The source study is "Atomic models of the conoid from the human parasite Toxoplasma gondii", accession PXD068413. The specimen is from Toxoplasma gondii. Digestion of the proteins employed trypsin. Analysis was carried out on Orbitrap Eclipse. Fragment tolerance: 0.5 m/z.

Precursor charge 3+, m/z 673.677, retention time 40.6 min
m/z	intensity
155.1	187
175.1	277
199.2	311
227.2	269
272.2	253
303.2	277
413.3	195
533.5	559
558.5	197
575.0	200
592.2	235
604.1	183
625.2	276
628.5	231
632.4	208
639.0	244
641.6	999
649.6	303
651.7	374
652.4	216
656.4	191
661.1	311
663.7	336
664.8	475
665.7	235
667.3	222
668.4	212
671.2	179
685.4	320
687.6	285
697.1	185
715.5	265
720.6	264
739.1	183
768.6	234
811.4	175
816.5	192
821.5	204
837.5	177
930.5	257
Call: LLASGSVAPGTPM[Oxidation]TGATSSAAR - 0.90
Modifications: oxidation on M13
Formula: C83H143N25O31S
Calculated mass: 2018.0103 Da
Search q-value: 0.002
Organism: Toxoplasma gondii
Neutral mass: 2018.009 Da
Order not shown by the fragments: A3-V7, P9-T11, P12-M13, T17-A21
Annotated peaks:
155.1	187	none
175.1	277	y1
199.2	311	a2
227.2	269	b2
272.2	253	none
303.2	277	none
413.3	195	none
533.5	559	y11++
558.5	197	none
575.0	200	none
592.2	235	y6
604.1	183	none
625.2	276	none
628.5	231	b7
632.4	208	none
639.0	244	none
641.6	999	b14-H2O++
649.6	303	none
651.7	374	none
652.4	216	none
656.4	191	none
661.1	311	y14++
663.7	336	y7
664.8	475	none
665.7	235	none
667.3	222	none
668.4	212	none
671.2	179	none
685.4	320	none
687.6	285	y15-H2O++
697.1	185	none
715.5	265	none
720.6	264	y8
739.1	183	none
768.6	234	a9
811.4	175	none
816.5	192	none
821.5	204	y9
837.5	177	none
930.5	257	none